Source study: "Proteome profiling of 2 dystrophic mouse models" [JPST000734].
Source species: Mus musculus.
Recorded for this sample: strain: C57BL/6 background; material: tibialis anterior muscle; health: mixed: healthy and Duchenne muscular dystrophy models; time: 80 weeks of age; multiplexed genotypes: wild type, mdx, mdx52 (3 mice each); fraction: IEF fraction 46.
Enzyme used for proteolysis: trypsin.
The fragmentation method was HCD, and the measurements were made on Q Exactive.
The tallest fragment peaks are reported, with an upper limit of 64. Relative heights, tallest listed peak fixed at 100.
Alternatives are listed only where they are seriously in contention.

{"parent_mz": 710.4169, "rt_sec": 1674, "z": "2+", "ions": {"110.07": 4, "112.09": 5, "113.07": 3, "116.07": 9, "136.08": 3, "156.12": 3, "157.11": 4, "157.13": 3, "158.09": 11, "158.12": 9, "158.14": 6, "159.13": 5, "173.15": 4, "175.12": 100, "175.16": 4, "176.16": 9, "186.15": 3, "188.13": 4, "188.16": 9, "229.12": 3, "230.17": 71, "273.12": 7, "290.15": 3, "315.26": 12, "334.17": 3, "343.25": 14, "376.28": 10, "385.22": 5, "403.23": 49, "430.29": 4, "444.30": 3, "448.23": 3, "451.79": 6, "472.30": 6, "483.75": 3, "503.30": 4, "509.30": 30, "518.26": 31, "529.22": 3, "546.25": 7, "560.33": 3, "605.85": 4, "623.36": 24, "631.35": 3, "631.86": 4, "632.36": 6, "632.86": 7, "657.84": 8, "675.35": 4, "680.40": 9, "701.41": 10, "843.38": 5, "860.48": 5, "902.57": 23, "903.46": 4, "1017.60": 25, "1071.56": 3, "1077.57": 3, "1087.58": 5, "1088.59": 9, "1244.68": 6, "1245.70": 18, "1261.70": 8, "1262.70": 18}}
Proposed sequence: [TMT6plex]-LSK[TMT6plex]DDIDR (0.99)
Mods: a TMT 6/10/11-plex tag on the N-terminus and a TMT 6/10/11-plex tag on K3
Molecular formula: C55[13C]8H108N14[15N]2O20
Precursor mass error: +4.1 ppm
Bonds covered: 6 of 7
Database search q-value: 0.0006
Order not shown by the fragments: K3-D4
Identified fragments: 112.09 is Imm-R-NH3 | 157.11 is y1-H2O | 158.09 is y1-NH3 | 175.12 is y1 | 229.12 is internal DI | 230.17 is tag ion | 273.12 is y2-NH3 | 290.15 is y2 | 315.26 is a1 | 343.25 is b1 | 385.22 is y3-H2O | 403.23 is y3 | 430.29 is b2 | 451.79 is b4++ | 509.30 is b5++ | 518.26 is y4 | 560.33 is internal SK[TMT6plex]D | 623.36 is b7++ | 675.35 is internal SK[TMT6plex]DD | 701.41 is p-H2O++ | 902.57 is b4 | 1017.60 is b5 | 1077.57 is y7 | 1245.70 is b7